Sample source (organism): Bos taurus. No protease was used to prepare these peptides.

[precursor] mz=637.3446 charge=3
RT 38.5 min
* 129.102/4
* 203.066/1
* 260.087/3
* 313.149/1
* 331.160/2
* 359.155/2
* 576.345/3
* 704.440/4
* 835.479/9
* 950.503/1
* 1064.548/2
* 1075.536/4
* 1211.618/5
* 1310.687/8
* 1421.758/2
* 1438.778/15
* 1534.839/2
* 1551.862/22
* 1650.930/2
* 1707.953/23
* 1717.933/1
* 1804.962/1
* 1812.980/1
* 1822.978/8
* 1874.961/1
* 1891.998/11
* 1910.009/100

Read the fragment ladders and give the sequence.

The 3+ precursor at m/z 637.3446 corresponds to a neutral mass of 1909.012 Da.

y series, read from the C-terminus, beginning at water plus a proton (19.018):
y? 576.345: +557.327 = a gap that this step does not resolve
y? 704.440: +128.095 = K
y? 835.479: +131.039 = M
y? 950.503: +115.024 = D
y? 1064.548: +114.045 = N
y? 1211.618: +147.070 = F
y? 1310.687: +99.069 = V
y? 1438.778: +128.091 = K
y? 1551.862: +113.084 = L/I
y? 1650.930: +99.068 = V
y? 1707.953: +57.023 = G
y? 1822.978: +115.025 = D
From: last y ion; to: whole peptide (MH+); difference: 87.04 = S

Beginning at a proton (1.007), read the b ions from the N-terminus:
b2 203.066: +202.059 = a gap that may be A + M, or C + V, or D + S (this step gives no order)
b3 260.087: +57.021 = G
b4 359.155: +99.068 = V
b? 1075.536: +716.381 = a gap that this step does not resolve
b? 1717.933: +642.397 = a gap that this step does not resolve
b? 1804.962: +87.029 = S
From the last b ion to the whole peptide (MH+, less water): 87.05 = S

The complement of y 576.345 lies 383.25 from b 1717.933: a gap that this step does not resolve

These singly charged ions give only part of the sequence: SDGVLKVFNDMK{383.25}SS. L is written for L/I.

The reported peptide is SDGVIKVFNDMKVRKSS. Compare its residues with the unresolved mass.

- VRK: calculated 383.264, observed 383.25
The peptide's calculated mass is 1909.009 Da.

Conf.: high
Peak annotations: [(576.345, "y5"), (704.440, "y6"), (835.479, "y7"), (950.503, "y8"), (1064.548, "y9"), (1211.618, "y10"), (1310.687, "y11"), (1438.778, "y12"), (1551.862, "y13"), (1650.930, "y14"), (1707.953, "y15"), (1822.978, "y16"), (203.066, "b2"), (260.087, "b3"), (359.155, "b4"), (1075.536, "b10"), (1717.933, "b15"), (1804.962, "b16"), (1421.758, "y12-NH3"), (1534.839, "y13-NH3"), (331.160, "a4"), (1910.009, "precursor")]